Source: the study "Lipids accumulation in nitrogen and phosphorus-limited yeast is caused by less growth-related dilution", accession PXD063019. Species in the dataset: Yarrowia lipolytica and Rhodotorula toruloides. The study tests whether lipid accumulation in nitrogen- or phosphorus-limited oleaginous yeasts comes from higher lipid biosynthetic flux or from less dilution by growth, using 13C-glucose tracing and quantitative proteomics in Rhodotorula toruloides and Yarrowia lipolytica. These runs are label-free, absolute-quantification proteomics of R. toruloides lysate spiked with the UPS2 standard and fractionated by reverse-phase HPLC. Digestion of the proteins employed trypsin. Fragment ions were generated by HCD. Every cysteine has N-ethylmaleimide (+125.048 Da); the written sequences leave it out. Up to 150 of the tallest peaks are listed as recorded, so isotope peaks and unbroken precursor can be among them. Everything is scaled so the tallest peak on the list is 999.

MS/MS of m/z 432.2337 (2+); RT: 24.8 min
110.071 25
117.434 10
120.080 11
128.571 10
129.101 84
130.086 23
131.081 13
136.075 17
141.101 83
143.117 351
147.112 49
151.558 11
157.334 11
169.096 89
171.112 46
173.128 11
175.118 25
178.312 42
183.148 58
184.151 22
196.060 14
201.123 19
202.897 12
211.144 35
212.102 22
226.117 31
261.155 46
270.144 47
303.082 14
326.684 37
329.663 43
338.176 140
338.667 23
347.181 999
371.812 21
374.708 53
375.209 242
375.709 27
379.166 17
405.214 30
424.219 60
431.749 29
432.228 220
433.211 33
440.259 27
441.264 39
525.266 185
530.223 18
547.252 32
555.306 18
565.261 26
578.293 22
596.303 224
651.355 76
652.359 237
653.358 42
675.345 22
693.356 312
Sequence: GLPATYNK (0.99)
Molecular formula: C39H62N10O12
Explained intensity: 66%
Bond coverage: 6 of 7
Fragment ions:
347.181,y6++
143.117,a2
693.356,y6
596.303,y5
525.266,y4
338.176,y6-H2O++
169.096,int(PA)
129.101,y1-H2O
141.101,int(PA-CO)
424.219,y3
183.148,int(LP-CO)
147.112,y1
270.144,int(PAT)
261.155,y2
171.112,b2
211.144,int(LP)
433.211,int(PATY)
547.252,int(PATYN)
130.086,y1-NH3
338.667,y6-NH3++
578.293,y5-H2O
675.345,y6-H2O
136.075,imm(Y)